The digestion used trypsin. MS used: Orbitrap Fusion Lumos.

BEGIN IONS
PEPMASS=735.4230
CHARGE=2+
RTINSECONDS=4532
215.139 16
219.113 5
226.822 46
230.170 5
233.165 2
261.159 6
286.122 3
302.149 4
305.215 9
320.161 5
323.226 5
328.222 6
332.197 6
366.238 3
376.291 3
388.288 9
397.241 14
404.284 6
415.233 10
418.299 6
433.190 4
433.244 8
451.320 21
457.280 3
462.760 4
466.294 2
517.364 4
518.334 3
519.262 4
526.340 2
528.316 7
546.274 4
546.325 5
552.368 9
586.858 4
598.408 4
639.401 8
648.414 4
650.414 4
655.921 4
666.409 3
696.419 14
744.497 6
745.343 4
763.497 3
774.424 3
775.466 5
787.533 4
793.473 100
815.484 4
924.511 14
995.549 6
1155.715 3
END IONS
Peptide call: TLIFAMPGSTK(+304.21) (near certain, 99%)
Elemental formula: C61[13C]7H113N13[15N]2O18S | Precursor mass error: +2.1 ppm | Backbone bonds with an ion: 9 of 10 | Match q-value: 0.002 | Neutral mass: 1468.831 Da | Order taken from the database: T1-L2
Ions assigned:
* 215.139 = b2
* 219.113 = internal FA
* 233.165 = internal IF-CO
* 261.159 = internal IF
* 286.122 = internal MPG
* 305.215 = cleaved tag
* 328.222 = b3
* 332.197 = internal IFA
* 397.241 = y5++
* 451.320 = y1
* 457.280 = b4-H2O
* 462.760 = y6++
* 518.334 = a5
* 528.316 = b5-H2O
* 546.325 = b5
* 552.368 = y2
* 639.401 = y3
* 696.419 = y4
* 774.424 = b7
* 775.466 = y5-H2O
* 793.473 = y5
* 924.511 = y6
* 995.549 = y7